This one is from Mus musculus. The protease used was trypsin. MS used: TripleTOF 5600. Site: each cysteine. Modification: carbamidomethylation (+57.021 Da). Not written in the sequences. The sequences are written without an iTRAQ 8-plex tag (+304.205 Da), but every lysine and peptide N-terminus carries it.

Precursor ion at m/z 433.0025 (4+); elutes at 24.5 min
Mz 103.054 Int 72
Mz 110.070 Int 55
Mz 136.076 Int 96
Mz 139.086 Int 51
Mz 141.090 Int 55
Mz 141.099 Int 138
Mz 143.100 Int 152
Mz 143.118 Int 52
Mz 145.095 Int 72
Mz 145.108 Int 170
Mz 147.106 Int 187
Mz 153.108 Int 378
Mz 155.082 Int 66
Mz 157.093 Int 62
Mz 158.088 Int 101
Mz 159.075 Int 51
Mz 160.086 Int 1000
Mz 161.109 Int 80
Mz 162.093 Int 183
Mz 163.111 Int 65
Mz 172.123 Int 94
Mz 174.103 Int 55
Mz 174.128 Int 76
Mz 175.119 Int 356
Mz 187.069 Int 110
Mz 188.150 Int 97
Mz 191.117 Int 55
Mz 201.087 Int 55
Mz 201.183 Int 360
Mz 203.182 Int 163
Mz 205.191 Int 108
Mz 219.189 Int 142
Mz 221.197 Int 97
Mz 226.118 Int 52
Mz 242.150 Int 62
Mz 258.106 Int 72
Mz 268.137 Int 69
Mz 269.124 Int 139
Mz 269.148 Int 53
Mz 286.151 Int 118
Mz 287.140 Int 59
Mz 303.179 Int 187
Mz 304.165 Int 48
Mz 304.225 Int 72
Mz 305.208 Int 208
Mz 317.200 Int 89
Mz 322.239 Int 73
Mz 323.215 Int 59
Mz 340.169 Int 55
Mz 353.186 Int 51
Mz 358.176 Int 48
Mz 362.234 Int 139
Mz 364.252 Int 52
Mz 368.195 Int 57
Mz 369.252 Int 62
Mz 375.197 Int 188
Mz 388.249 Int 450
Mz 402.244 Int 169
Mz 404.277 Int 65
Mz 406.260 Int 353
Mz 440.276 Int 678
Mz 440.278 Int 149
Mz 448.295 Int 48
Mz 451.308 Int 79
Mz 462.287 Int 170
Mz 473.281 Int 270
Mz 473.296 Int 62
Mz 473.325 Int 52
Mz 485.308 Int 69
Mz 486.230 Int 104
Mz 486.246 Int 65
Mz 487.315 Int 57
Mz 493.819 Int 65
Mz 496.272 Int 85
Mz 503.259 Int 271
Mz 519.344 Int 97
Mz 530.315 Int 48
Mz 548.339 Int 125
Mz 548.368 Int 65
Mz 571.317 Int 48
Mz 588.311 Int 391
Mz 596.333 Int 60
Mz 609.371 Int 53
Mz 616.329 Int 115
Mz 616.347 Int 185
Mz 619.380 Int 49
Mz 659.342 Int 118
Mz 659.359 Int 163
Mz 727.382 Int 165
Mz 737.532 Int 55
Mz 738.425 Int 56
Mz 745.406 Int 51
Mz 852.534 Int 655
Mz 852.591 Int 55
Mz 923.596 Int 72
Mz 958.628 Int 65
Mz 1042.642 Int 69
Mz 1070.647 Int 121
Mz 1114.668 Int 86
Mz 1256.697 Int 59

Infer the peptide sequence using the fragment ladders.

Neutral mass 1727.981 Da (precursor m/z 433.0025, 4+).

In the y series, reading runs from the C-terminus and begins at water plus a proton (19.018):
y1 175.119: +156.101 = R
y2 303.179: +128.060 = Q
y3 402.244: +99.065 = V
y4 473.281: +71.037 = A
y5 588.311: +115.030 = D
y6 659.342: +71.031 = A
From the last y ion to the whole peptide (MH+): 1069.65 = an unresolved gap

b ladder, read from the N-terminal end, beginning with a proton (1.007):
b2 852.534: +851.527 = perhaps D + K(+304.21), after taking off the terminal +304.21 (order unknown)
b4 1070.647: +218.113 = perhaps A + F (order unknown)
b6 1256.697: +186.050 = perhaps A + D, or E + G (order unknown)

The steps fix [851.527 Da][218.113 Da]ADAVQR, where a mass stands for residues that they leave open.

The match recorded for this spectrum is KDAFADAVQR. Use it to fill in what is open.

851.527 = [iTRAQ8plex]-K[iTRAQ8plex]D (calculated 851.533)
218.113 = AF (calculated 218.106)
Its calculated mass is 1727.978 Da, and the precursor gives 1727.981.

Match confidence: very strong
Fragment annotation: y1 +R at 175.12; y2 +Q at 303.18; y3 +V at 402.24; y4 +A at 473.28; y5 +D at 588.31; y6 +A at 659.34; b2 +KD at 852.53; b3 2+ +A at 462.29; b4 +F at 1070.65; b6 +AD at 1256.70; y2-NH3 at 286.15; a4 at 1042.64; tag ion at 305.21